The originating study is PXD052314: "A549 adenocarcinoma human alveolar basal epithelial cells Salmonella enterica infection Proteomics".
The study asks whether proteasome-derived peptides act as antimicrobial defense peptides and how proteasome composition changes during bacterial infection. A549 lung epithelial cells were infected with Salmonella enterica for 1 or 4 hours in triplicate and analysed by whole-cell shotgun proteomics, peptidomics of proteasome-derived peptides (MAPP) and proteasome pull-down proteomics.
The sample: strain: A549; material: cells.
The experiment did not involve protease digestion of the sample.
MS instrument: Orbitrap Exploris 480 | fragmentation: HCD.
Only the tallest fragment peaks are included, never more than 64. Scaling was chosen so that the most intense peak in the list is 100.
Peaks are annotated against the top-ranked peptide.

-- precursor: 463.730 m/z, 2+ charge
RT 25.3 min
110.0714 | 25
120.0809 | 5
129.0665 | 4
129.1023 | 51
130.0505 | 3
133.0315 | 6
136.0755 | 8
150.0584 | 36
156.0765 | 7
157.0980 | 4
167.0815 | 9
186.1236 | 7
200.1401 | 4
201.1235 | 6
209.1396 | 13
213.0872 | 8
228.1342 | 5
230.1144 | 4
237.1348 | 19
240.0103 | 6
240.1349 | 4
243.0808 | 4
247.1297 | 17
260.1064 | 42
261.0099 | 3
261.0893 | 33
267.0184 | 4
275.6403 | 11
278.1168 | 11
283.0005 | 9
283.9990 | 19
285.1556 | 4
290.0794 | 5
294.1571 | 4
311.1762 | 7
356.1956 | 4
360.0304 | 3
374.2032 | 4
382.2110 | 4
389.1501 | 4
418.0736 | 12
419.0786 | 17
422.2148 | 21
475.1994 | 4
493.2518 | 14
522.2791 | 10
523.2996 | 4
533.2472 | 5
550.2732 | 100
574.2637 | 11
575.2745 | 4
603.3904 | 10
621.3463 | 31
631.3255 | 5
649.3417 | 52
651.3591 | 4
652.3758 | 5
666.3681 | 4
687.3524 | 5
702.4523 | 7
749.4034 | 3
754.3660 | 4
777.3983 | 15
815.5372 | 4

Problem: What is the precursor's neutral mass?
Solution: Taking the proton mass 1.00728 off the m/z and then multiplying by 2 gives 925.445 Da.

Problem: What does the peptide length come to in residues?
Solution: The peptide has 9 residues.

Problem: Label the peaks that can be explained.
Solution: y1 +M at 150.0584; y2 +Q at 278.1168; b2 +HV at 237.1348; b3 +G at 294.1571; b4 +Q at 422.2148; b5 +A at 493.2518; b5^2 at 247.1297; b6 +G at 550.2732; b6^2 at 275.6403; b7 +V at 649.3417; b8 +Q at 777.3983; y2-H2O at 260.1064; y2-NH3 at 261.0893; b6-NH3 at 533.2472; b7-H2O at 631.3255; a2 at 209.1396; a6 at 522.2791; a7 at 621.3463; a8 at 749.4034; AG internal at 129.0665; VG-CO internal at 129.1023; VG internal at 157.0980; VQ-CO internal at 200.1401; VQ internal at 228.1342; VGQ internal at 285.1556; VGQA internal at 356.1956; Imm-H at 110.0714

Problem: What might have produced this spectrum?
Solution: HVGQAGVQM
Confidence: firm
Likely co-fragmented peptide: GKDCAVIVTQKKV (3+), giving b2 at 186.1236; b5 at 475.1994; b6 at 574.2637; b7 at 687.3524; y6 at 702.4523; y7 at 815.5372